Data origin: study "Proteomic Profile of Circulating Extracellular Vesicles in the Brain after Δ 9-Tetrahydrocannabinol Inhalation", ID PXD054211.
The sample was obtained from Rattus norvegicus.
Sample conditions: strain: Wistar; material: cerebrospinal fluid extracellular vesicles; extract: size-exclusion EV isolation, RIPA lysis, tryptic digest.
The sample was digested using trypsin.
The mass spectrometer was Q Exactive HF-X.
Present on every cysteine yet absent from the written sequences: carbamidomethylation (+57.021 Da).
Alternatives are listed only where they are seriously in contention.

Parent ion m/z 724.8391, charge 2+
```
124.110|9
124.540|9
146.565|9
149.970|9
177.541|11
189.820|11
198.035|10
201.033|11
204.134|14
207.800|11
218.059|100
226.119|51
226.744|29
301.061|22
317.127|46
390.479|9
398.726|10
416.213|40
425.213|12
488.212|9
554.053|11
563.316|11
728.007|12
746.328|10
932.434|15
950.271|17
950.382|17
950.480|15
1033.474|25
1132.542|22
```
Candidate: GCVVTSVESNPDGK
Est. probability: 0.90
Elemental formula: C58H97N17O24S
Calculated monoisotopic mass: 1447.6613 Da
Precursor mass error: +1.6 ppm
Share of listed intensity explained: 46%
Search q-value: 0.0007
Protein match: Pleckstrin (Plek, Q4KM33)
Position in protein: 294-307
Taxon: Rattus norvegicus
Stretches of unproven order: G1-C2, V4-T5, S6-V7, E8-N10, P11-D12, G13-K14
Matched peaks:
204.13,y2+
218.06,b2+
317.13,b3+
416.21,y4+
746.33,y7+
932.43,y9+
1033.47,b10+
1132.54,y11+